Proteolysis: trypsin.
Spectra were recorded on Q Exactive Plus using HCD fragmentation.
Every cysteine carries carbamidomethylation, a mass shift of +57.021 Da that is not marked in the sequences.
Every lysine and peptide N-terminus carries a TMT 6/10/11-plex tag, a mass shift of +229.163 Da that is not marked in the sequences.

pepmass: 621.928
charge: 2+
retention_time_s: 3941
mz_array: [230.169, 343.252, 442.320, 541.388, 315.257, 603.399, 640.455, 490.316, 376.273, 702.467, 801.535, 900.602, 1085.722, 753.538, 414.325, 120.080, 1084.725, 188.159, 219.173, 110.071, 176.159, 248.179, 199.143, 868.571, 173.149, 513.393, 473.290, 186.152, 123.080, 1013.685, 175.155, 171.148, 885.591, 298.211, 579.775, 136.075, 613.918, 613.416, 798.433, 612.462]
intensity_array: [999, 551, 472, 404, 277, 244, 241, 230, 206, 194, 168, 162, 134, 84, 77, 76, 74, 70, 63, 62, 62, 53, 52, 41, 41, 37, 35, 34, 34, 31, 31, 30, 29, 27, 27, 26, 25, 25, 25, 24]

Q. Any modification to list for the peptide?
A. None to report.

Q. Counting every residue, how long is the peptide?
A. 7 residues.

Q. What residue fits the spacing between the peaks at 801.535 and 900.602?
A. The gap comes to 99.067. The residue that fits is valine (V), residue mass 99.068.

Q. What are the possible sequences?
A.
#1 LVVVLNK - very strong, 99%

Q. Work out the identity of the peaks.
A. 171.148 internal VV-CO; 199.143 internal VV; 230.169 cleaved tag; 298.211 internal VVV; 315.257 a1+; 343.252 b1+; 376.273 y1+; 414.325 a2+; 442.320 b2+; 473.290 y2-NH3+; 490.316 y2+; 513.393 a3+; 541.388 b3+; 603.399 y3+; 612.462 a4+; 613.416 prec-NH3++; 613.918 prec-NH3++ isotope; 640.455 b4+; 702.467 y4+; 753.538 b5+; 801.535 y5+; 900.602 y6+

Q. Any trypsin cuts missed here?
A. No missed cleavages.